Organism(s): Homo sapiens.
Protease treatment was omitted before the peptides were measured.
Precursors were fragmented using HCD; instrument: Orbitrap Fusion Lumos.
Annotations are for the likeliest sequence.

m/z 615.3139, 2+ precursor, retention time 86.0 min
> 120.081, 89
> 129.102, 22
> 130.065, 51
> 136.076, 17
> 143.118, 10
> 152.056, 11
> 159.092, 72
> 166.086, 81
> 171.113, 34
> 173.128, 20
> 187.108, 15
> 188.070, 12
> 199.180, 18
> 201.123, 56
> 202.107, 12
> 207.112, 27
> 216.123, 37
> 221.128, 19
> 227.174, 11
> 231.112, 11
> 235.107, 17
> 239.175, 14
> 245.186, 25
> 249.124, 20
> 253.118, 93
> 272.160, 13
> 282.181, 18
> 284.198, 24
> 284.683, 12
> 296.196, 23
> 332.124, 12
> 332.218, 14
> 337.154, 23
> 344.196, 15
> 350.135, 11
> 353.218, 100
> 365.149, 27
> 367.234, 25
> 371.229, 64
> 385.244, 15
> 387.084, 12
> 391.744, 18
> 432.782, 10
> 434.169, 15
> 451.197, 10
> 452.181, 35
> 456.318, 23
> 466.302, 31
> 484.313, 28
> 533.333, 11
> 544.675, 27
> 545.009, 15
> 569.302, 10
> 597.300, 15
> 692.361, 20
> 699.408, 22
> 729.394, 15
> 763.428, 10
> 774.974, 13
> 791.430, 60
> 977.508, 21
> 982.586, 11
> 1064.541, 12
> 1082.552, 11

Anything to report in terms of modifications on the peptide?
No.

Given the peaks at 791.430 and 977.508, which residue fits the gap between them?
Taking the difference yields 186.078, in agreement with tryptophan (W), residue mass 186.079.

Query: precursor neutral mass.
The expression (m/z − 1.00728) × 2 evaluates to 1228.613 Da.

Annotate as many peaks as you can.
ion	m/z
y1 +F	166.086
y2 +S	253.118
y9	1082.552
b2 +FT	249.124
b6	692.361
b7 +V	791.430
b8 +W	977.508
b9 +S	1064.541
y2-H2O	235.107
b2-H2O	231.112
b3-H2O	344.196
a2	221.128
immonium F	120.081
immonium W	159.092

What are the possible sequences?
FTIKSDVWSF
Match confidence: 0.99
Alternative assignments: nothing close

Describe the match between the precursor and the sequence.
The calculated m/z is 615.3137, so the error is +0.3 ppm.

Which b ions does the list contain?
b2, b6, b7, b8 and b9.

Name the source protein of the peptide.
Tyrosine-protein kinase Yes (YES1, P07947), residues 449 to 458 (other genes whose proteins hold it: 6).